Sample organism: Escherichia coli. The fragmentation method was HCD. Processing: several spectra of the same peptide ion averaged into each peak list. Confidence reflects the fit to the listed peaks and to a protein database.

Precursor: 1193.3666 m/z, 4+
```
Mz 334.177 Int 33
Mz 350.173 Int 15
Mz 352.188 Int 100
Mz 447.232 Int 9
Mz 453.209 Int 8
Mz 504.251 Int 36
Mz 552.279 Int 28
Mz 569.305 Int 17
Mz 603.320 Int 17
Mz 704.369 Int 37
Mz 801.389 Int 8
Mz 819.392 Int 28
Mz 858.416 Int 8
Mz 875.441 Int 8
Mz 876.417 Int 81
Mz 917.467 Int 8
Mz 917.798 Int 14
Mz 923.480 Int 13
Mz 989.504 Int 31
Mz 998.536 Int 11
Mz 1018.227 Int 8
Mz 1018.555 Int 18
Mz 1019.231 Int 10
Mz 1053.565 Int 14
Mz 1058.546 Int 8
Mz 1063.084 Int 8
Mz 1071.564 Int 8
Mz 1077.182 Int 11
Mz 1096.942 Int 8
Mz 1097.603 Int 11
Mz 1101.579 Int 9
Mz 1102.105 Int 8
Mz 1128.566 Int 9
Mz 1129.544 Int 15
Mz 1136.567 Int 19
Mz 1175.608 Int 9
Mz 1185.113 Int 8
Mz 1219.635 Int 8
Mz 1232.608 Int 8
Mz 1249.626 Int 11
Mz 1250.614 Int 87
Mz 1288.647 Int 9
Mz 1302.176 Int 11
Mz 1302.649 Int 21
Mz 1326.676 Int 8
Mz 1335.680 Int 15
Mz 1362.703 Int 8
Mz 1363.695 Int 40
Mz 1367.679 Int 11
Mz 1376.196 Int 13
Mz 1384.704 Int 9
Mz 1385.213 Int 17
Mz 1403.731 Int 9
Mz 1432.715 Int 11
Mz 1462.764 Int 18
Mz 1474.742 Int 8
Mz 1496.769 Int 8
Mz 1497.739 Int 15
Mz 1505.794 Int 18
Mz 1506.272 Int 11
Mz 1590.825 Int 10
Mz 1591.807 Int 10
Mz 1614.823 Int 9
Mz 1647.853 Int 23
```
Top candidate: QVQNVSYGTIVN(+0.98)VRPVQIQGGDDSNVIGAIGGAVLGGFLGN(+0.98)TVGGGTGR
Confidence: 50%
Next best: QVQNVSYGTIVNVRPVQIQGGDDSN(+0.98)VIGAIGGAVLGGFLGN(+0.98)TVGGGTGR [35%]
Annotated peaks, assuming the first: 447.23 (y5); 504.25 (y6); 603.32 (y7); 704.37 (y8); 989.50 (y11); 1136.57 (y12); 1250.61 (y14); 1363.70 (y15); 1462.76 (y16); 1590.83 (y18); 1647.85 (y19); 569.31 (b5); 819.39 (b7); 876.42 (b8); 1403.73 (b13); 1063.08 (b19^2); 1335.68 (b25^2); 1385.21 (b26^2); 1505.79 (b29^2); 1232.61 (y14-H2O); 453.21 (b4-NH3); 552.28 (b5-NH3); 801.39 (b7-H2O); 858.42 (b8-H2O); 1326.68 (b25-H2O^2); 1376.20 (b26-H2O^2); 1432.72 (b27-H2O^2); 1496.77 (b29-H2O^2); 350.17 (int(VSY)); 1506.27 (b29^2+i); 1591.81 (y18+i)